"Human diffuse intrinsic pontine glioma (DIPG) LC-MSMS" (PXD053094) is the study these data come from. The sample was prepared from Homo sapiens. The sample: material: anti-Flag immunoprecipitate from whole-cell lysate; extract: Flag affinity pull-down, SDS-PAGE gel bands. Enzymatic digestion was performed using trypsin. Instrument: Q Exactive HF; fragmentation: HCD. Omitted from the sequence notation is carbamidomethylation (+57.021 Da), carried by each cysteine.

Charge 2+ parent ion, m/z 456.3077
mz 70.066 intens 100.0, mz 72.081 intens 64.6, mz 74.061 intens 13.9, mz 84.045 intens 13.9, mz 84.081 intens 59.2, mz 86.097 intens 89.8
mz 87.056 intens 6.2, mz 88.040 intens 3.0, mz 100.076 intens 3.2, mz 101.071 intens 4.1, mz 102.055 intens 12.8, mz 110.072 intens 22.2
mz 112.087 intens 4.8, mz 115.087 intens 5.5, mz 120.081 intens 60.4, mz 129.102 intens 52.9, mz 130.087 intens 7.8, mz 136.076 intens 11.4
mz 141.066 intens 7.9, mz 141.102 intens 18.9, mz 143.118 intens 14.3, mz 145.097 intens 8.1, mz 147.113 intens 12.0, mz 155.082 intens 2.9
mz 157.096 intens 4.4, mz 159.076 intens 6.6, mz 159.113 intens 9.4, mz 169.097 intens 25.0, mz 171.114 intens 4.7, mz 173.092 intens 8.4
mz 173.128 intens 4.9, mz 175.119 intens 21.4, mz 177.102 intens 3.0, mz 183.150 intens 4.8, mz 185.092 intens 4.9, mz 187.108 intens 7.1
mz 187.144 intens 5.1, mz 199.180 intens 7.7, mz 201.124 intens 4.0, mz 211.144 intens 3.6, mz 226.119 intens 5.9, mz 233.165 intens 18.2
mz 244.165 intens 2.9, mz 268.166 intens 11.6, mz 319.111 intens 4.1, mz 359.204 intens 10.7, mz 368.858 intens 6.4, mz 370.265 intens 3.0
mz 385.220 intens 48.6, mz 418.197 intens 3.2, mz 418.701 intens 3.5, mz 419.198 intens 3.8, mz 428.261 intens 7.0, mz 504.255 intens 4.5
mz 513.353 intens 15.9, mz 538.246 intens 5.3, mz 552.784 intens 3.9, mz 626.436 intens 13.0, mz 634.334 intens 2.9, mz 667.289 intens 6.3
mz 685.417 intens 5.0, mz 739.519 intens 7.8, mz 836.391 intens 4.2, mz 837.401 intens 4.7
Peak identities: 70.066 [Imm-P], 74.061 [Imm-T], 84.081 [Imm-K-NH3], 86.097 [Imm-L/I], 112.087 [Imm-R-NH3], 129.102 [y1-H2O], 130.087 [y1-NH3], 145.097 [a2], 147.113 [y1], 155.082 [b2-H2O], 173.092 [b2], 244.165 [y2], 268.166 [b3-H2O], 370.265 [y6++], 513.353 [y4], 626.436 [y5], 739.519 [y6]
Shortlist:
1. ATLIIRPK: high
Modified residues: none
Formula: C42H78N12O10
Theoretical neutral mass: 910.5964 Da
Bond coverage: 5 of 7
Source protein: Histone lysine demethylase PHF8 (PHF8, Q9UPP1)
Position in protein: 666-673
Organism: Homo sapiens
Stretches of unproven order: A1-T2, I5-R6